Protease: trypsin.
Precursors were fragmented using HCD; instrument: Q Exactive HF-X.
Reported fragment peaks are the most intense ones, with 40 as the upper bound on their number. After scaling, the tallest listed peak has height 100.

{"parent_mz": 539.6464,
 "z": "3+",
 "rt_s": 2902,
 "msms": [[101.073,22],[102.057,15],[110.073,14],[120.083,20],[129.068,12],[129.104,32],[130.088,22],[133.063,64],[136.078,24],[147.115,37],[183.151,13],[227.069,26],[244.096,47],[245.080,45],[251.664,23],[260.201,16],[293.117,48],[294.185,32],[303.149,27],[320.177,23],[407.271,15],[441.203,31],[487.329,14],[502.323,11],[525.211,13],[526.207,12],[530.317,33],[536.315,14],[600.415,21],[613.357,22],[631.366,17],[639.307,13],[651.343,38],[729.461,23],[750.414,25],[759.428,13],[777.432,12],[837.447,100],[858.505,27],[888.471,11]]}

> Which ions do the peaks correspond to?
y(1) +K	147.115
y(2) +L	260.201
y(4) +NL	487.329
y(5) +L	600.415
y(6) +E	729.461
y(7) +E	858.505
b(2) +YR	320.177
b(4) +PL	530.317
b(5) +T	631.366
b(6) +Q	759.428
b(7) +E	888.471
y(1)-H2O	129.104
y(1)-NH3	130.088
b(2)-NH3	303.149
b(5)-H2O	613.357
a(4)	502.323
imm Q	101.073
imm E	102.057
imm Y	136.078

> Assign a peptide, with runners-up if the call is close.
YRPLTQEELNLLK (confident, 99%)

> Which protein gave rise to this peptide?
Pseudouridine synthase (MX635_11940, A0AAW8RFX1, Carnobacterium divergens), residues 225 to 237; it is shared, with other genes numbering 1.

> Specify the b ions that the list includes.
b2, b4, b5, b6 and b7.